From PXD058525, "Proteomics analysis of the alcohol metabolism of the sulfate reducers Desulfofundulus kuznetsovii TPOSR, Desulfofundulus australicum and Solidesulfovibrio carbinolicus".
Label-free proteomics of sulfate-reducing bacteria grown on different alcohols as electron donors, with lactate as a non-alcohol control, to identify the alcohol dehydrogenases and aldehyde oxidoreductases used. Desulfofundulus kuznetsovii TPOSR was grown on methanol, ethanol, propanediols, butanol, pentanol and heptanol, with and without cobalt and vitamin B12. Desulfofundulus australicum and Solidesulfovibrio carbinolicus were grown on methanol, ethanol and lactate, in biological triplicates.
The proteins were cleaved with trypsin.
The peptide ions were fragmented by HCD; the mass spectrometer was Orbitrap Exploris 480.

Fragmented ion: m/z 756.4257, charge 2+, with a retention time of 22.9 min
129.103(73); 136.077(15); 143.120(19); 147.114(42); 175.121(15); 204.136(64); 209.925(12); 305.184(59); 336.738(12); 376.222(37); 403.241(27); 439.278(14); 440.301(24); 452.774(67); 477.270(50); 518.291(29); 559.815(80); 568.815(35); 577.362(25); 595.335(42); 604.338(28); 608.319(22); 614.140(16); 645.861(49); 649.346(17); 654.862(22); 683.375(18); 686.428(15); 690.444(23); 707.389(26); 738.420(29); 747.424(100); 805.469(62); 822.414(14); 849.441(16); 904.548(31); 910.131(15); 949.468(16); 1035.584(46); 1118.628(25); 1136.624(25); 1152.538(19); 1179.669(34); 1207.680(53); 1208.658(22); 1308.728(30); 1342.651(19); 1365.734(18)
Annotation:
- 129.10: y1-H2O
- 147.11: y1
- 204.14: y2
- 305.18: y3
- 376.22: y4
- 403.24: b7²⁺
- 440.30: b4
- 452.77: b8²⁺
- 477.27: y5
- 518.29: b9²⁺
- 559.82: b10-H2O²⁺
- 568.82: b10²⁺
- 577.36: b5
- 595.34: b11-H2O²⁺
- 604.34: b11²⁺
- 608.32: y6
- 645.86: b12-H2O²⁺
- 654.86: b12²⁺
- 683.38: b13²⁺
- 690.44: b6
- 707.39: y7
- 747.42: p-H2O²⁺
- 805.47: b7
- 822.41: y8
- 904.55: b8
- 1035.58: b9
- 1118.63: b10-H2O
- 1136.62: b10
- 1179.67: a11
- 1207.68: b11
- 1308.73: b12
- 1365.73: b13
Proposed sequence: RGLLHLDVMTATGK, confident, 99%
Modified residues: none
Monoisotopic mass: 1510.8290 Da
Error: +5.2 ppm
Cleavages seen: 10 of 13
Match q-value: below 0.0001
Precursor neutral mass: 1510.837 Da
Residues the ladder does not order: R1-L4